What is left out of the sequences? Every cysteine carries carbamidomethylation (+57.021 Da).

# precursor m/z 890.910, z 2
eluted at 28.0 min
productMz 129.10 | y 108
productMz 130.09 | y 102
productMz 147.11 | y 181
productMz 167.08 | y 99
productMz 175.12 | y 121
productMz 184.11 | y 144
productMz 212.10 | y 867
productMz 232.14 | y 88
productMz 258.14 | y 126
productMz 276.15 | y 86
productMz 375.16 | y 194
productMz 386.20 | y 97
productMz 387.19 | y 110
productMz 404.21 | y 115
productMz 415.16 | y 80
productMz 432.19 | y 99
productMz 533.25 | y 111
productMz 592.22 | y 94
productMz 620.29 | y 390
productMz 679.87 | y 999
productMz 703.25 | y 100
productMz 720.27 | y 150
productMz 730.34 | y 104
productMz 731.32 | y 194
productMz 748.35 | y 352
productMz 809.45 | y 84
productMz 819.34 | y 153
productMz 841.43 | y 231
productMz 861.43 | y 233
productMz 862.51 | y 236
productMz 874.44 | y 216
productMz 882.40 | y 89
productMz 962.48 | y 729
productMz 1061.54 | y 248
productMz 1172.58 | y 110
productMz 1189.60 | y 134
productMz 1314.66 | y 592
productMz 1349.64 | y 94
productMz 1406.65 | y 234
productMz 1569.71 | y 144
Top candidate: PNYGCQVTIQSEQEK (almost certain, 99%)
Molecular formula: C74H117N21O28S; Calculated monoisotopic mass: 1779.8098 Da; Intensity explained: 69%; Bonds covered: 13 of 14; From protein: Activating signal cointegrator 1 complex subunit 3 (ASCC3, Q8N3C0); Location: 320-334; Neutral mass: 1779.805 Da; Residues whose order the peaks leave open: P1-N2
Labelled peaks:
productMz 129.10 | y 108 | ion y1-H2O
productMz 130.09 | y 102 | ion y1-NH3
productMz 147.11 | y 181 | ion y1
productMz 167.08 | y 99 | ion none
productMz 175.12 | y 121 | ion none
productMz 184.11 | y 144 | ion a2
productMz 212.10 | y 867 | ion b2
productMz 232.14 | y 88 | ion none
productMz 258.14 | y 126 | ion y2-H2O
productMz 276.15 | y 86 | ion y2
productMz 375.16 | y 194 | ion b3
productMz 386.20 | y 97 | ion y3-H2O
productMz 387.19 | y 110 | ion y3-NH3
productMz 404.21 | y 115 | ion y3
productMz 415.16 | y 80 | ion b4-NH3
productMz 432.19 | y 99 | ion b4
productMz 533.25 | y 111 | ion y4
productMz 592.22 | y 94 | ion b5
productMz 620.29 | y 390 | ion y5
productMz 679.87 | y 999 | ion none
productMz 703.25 | y 100 | ion b6-NH3
productMz 720.27 | y 150 | ion b6
productMz 730.34 | y 104 | ion y6-H2O
productMz 731.32 | y 194 | ion y6-NH3
productMz 748.35 | y 352 | ion y6
productMz 809.45 | y 84 | ion none
productMz 819.34 | y 153 | ion b7
productMz 841.43 | y 231 | ion none
productMz 861.43 | y 233 | ion y7
productMz 862.51 | y 236 | ion none
productMz 874.44 | y 216 | ion none
productMz 882.40 | y 89 | ion precursor-NH3++
productMz 962.48 | y 729 | ion y8
productMz 1061.54 | y 248 | ion y9
productMz 1172.58 | y 110 | ion y10-NH3
productMz 1189.60 | y 134 | ion y10
productMz 1314.66 | y 592 | ion none
productMz 1349.64 | y 94 | ion y11
productMz 1406.65 | y 234 | ion y12
productMz 1569.71 | y 144 | ion y13

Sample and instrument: The sample under study is from Homo sapiens. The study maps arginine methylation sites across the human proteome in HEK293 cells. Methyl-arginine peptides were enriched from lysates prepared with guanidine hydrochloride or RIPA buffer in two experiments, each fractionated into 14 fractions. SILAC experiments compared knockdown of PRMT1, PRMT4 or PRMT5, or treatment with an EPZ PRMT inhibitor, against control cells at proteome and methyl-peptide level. Conditions of this sample: strain: HEK293; material: cells; extract: total proteome; method: SILAC labelling; fraction: 12. Proteins were proteolysed with trypsin. Fragmentation by HCD.